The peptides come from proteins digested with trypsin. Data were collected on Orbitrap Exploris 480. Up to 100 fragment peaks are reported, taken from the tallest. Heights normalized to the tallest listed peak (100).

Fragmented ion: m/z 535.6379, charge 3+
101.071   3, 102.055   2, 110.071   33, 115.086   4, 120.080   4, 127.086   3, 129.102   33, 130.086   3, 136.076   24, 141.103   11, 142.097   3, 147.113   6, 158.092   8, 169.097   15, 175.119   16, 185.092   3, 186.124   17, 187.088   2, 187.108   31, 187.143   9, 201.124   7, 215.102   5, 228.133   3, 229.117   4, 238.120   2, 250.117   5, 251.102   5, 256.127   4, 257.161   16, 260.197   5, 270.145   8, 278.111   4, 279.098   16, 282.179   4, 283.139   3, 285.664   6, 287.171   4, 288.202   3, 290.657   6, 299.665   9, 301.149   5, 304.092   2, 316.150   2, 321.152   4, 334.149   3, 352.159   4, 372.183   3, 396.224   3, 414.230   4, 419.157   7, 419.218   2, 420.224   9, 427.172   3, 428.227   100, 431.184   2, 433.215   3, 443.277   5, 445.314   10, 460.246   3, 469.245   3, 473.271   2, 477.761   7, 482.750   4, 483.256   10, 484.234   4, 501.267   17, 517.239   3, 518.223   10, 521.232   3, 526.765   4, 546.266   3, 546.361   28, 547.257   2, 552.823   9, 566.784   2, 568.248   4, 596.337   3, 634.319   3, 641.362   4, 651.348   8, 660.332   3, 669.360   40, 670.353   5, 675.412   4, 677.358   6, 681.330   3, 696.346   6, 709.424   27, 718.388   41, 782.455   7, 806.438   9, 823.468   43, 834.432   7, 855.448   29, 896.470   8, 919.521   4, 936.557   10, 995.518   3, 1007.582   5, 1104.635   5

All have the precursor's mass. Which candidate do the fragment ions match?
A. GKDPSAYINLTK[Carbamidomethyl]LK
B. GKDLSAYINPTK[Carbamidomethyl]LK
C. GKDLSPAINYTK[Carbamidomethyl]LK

C fits best. Compare the matched b and y ions: 6 for A, 11 for B and 19 for C.

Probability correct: 90%
Matched peaks:
- y1-H2O+, 129.10
- y1-NH3+, 130.09
- immonium Y, 136.08
- y1+, 147.11
- b2-NH3+, 169.10
- b2+, 186.12
- int SPA-H2O, 238.12
- int SPA, 256.13
- y2+, 260.20
- int PAI, 282.18
- b3-H2O+, 283.14
- b6-H2O++, 290.66
- b6++, 299.67
- b3+, 301.15
- int DLS, 316.15
- b4-H2O+, 396.22
- b4+, 414.23
- y3+, 445.31
- a5+, 473.27
- b5-H2O+, 483.26
- b5-NH3+, 484.23
- b5+, 501.27
- y4+, 546.36
- y9++, 552.82
- y10++, 596.34
- a7+, 641.36
- b7-H2O+, 651.35
- int PAINYT, 660.33
- b7+, 669.36
- y5+, 709.42
- b8+, 782.46
- y6-NH3+, 806.44
- y6+, 823.47
- b9+, 896.47
- y7-NH3+, 919.52
- y7+, 936.56
- y8+, 1007.58
- y9+, 1104.64